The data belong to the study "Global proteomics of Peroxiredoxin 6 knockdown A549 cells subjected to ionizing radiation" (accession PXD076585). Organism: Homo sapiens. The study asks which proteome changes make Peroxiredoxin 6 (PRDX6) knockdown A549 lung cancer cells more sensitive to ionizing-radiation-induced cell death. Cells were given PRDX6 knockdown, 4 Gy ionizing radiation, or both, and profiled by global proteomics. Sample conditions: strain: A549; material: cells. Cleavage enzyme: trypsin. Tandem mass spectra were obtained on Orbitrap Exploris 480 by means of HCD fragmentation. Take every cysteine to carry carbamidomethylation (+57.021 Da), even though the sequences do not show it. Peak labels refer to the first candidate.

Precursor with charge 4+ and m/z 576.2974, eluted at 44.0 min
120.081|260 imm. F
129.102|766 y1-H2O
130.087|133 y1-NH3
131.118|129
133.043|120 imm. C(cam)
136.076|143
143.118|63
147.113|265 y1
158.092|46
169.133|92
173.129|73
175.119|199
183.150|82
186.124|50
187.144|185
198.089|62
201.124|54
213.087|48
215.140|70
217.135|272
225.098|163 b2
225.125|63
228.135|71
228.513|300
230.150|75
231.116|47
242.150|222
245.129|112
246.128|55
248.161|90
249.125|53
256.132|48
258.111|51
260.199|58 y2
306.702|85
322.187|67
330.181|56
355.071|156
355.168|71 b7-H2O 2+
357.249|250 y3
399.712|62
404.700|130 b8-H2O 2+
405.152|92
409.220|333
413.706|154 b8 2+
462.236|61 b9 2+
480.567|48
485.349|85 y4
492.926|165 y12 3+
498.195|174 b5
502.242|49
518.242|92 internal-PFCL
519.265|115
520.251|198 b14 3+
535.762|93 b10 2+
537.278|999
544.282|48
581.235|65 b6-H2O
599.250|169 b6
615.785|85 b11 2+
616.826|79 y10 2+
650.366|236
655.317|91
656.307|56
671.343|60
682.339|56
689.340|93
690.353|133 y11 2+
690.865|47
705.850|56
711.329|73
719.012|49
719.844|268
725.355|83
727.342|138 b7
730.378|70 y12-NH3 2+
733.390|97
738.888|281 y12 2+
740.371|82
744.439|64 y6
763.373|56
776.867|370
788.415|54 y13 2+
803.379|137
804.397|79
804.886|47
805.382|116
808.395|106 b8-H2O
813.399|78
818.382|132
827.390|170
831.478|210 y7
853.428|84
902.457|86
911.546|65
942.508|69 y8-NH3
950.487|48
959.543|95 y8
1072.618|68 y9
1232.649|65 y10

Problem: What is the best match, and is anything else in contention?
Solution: HSTGDTKVPFCLQSCVKPLK (almost certain)

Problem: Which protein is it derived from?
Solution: Glutaminase kidney isoform, mitochondrial (GLS, O94925), residues 273 to 292.

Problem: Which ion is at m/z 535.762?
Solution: The ion b10 2+ gives the peak at m/z 535.762; it corresponds to the first 10 residues (HSTGDTKVPF), charge 2+.

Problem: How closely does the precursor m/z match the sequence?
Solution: The mass error is -0.2 ppm, as the calculated m/z is 576.2975.